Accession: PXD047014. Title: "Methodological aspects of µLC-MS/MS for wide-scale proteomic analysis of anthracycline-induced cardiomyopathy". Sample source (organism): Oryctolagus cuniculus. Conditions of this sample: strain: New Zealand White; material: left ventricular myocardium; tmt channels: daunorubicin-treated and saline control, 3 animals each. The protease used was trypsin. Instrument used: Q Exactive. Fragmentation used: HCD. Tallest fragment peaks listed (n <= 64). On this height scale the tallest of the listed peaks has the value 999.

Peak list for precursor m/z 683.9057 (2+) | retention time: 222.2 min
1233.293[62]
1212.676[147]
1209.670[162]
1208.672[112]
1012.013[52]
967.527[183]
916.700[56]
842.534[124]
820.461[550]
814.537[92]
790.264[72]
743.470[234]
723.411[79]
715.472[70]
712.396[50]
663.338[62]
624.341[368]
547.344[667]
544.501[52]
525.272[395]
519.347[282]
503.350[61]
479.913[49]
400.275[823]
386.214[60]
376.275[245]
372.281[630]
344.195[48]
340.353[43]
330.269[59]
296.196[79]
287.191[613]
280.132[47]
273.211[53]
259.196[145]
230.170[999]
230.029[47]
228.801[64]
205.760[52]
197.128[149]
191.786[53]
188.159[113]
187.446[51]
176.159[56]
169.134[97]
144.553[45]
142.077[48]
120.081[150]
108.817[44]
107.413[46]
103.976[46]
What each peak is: [(376.28, "y1"), (525.27, "y2"), (624.34, "y3"), (723.41, "y4"), (820.46, "y5"), (967.53, "y6"), (287.19, "b1"), (400.28, "b2"), (547.34, "b3"), (743.47, "b5"), (842.53, "b6"), (259.20, "a1"), (372.28, "a2"), (519.35, "a3"), (715.47, "a5"), (814.54, "a6"), (169.13, "internal-PV-CO"), (197.13, "internal-PV"), (296.20, "internal-PVV"), (344.20, "internal-FPV"), (120.08, "imm(F)"), (230.17, "intact tag")]
Candidates, best first:
- [+229.1629]-GIFPVVC[+45.9877]K[+229.1629] (0.99)
Molecular formula: C58[13C]8H109N11[15N]2O13S2 | Precursor error: +3.7 ppm | Backbone bonds with an ion: 7 of 7 | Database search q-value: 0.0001 | Stretches of unproven order: none